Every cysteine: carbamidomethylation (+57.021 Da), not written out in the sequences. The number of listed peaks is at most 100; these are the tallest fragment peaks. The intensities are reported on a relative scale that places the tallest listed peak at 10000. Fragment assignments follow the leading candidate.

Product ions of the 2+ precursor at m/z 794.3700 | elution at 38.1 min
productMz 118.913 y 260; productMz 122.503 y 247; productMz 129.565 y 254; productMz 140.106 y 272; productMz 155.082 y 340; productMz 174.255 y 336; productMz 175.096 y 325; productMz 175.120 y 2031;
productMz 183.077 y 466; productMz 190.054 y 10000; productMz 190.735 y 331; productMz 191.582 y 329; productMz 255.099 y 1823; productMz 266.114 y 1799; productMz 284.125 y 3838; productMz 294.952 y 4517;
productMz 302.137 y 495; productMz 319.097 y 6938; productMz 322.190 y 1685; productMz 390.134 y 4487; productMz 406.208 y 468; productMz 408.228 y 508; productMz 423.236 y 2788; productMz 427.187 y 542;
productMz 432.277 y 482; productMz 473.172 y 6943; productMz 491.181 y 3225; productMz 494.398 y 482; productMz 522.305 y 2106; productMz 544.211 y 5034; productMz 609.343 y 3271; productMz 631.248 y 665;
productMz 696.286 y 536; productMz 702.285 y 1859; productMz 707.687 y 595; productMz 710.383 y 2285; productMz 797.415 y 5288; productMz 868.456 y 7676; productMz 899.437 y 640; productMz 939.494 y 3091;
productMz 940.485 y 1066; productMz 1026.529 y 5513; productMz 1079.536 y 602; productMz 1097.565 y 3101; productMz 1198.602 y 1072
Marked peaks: 175.120 (y1); 322.190 (y2); 423.236 (y3); 522.305 (y4); 609.343 (y5); 710.383 (y6); 797.415 (y7); 868.456 (y8); 939.494 (y9); 1026.529 (y10); 1097.565 (y11); 1198.602 (y12); 190.054 (b1); 319.097 (b2); 390.134 (b3); 491.181 (b4); 406.208 (y3-NH3); 255.099 (b2-CH4SO); 427.187 (b4-CH4SO); 473.172 (b4-H2O); 544.211 (b5-H2O); 631.248 (b6-H2O); 702.285 (b7-H2O); 284.125 (int(EAT-H2O)); 302.137 (int(EAT))
Best hit: [Acetyl]-M[Oxidation]EATASAASTSVTFR 99%
Calculated mass: 1586.7246 Da
Error: +0.5 ppm
Source protein: E3 ubiquitin-protein ligase TRIM32 (TRIM32, Q13049)
Observed mass: 1586.725 Da
Residues whose order the peaks leave open: none

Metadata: Species of origin: Homo sapiens. MS2 fragmentation method: HCD.